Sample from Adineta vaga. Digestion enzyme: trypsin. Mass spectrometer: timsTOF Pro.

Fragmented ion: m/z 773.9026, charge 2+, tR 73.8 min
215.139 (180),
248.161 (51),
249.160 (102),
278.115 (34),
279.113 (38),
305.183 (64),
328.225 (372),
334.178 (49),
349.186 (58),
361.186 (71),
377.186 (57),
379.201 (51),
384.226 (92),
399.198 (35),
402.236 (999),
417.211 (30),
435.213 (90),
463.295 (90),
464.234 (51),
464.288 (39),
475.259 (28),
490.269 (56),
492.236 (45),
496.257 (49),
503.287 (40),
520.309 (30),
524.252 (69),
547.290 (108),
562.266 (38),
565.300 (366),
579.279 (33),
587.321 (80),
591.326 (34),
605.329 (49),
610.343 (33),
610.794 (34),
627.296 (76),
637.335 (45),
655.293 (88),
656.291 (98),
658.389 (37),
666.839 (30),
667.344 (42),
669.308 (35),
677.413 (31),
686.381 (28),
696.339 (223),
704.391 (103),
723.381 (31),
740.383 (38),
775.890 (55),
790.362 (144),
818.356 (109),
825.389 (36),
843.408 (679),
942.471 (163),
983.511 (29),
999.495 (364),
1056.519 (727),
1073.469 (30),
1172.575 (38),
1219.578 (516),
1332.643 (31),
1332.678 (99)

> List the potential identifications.
TLLYGGVFMYPGTK, probability 99%

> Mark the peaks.
215.139 b_2, 248.161 y_2, 278.115 internal YGG, 305.183 y_3, 328.225 b_3, 334.178 internal LYG, 361.186 internal GGVF, 384.226 y_4-18, 402.236 y_4, 547.290 y_5-18, 565.300 y_5, 587.321 b_6-18, 605.329 b_6, 666.839 y_12^2, 667.344 y_12^2 13C, 686.381 b_7-18, 696.339 y_6, 704.391 b_7, 723.381 y_13^2, 825.389 y_7-18, 843.408 y_7, 942.471 y_8, 999.495 y_9, 1056.519 y_10, 1219.578 y_11, 1332.678 y_12

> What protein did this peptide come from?
Fructose-1,6-bisphosphatase 1 (EDS130_LOCUS3977, A0A813QSZ0, Adineta ricciae), residues 256 to 269; it is shared, with other genes numbering 1.

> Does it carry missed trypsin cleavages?
None were missed.

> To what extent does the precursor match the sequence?
Calculated m/z 773.9023 implies an error of +0.3 ppm.